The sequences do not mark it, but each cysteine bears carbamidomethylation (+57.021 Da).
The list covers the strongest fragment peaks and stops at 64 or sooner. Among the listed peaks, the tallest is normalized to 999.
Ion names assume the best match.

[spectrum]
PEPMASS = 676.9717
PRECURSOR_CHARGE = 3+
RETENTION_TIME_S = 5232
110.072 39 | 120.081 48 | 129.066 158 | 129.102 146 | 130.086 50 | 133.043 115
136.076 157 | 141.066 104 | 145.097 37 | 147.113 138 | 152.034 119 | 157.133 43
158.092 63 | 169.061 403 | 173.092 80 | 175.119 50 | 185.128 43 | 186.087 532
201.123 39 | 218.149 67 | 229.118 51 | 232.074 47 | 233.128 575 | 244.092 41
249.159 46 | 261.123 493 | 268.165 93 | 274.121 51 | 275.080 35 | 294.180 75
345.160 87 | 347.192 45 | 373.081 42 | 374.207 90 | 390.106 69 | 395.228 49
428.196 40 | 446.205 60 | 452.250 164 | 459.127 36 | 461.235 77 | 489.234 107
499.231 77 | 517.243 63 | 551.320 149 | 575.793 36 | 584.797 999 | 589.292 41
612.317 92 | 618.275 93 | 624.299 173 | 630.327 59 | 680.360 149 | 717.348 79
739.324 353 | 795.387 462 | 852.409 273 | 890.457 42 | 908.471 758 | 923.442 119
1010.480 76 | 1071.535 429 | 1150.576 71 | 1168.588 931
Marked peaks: 147.11 -> y1, 218.15 -> y2, 347.19 -> y3, 461.24 -> y4, 624.30 -> y5, 739.32 -> y6, 852.41 -> y7, 923.44 -> y8, 1010.48 -> y9, 173.09 -> b2, 446.21 -> b4, 517.24 -> b5, 630.33 -> b6, 129.10 -> y1-18, 130.09 -> y1-17, 201.12 -> y2-17, 268.17 -> b3-18, 428.20 -> b4-18, 499.23 -> b5-18, 612.32 -> b6-18, 145.10 -> a2, 345.16 -> int(ICA), 390.11 -> int(CND), 133.04 -> C(cam) immonium, 136.08 -> Y immonium
ID: ATICALCNDSALDYNEAK
Assignment confidence: 99%
Molecular formula: C83H133N23O32S2
Calculated mass: 2027.8928 Da
Error: +0.2 ppm
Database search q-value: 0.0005
Measured neutral mass: 2027.893 Da
Order not shown by the fragments: A1-T2, I3-C4, C7-D9

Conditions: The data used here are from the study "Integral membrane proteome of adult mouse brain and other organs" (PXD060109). The origin of the sample is Mus musculus. Experimental condition: genotype: wild type; material: heart; extract: integral membrane fraction (carbonate-extracted); time: adult. Digestion protease: trypsin.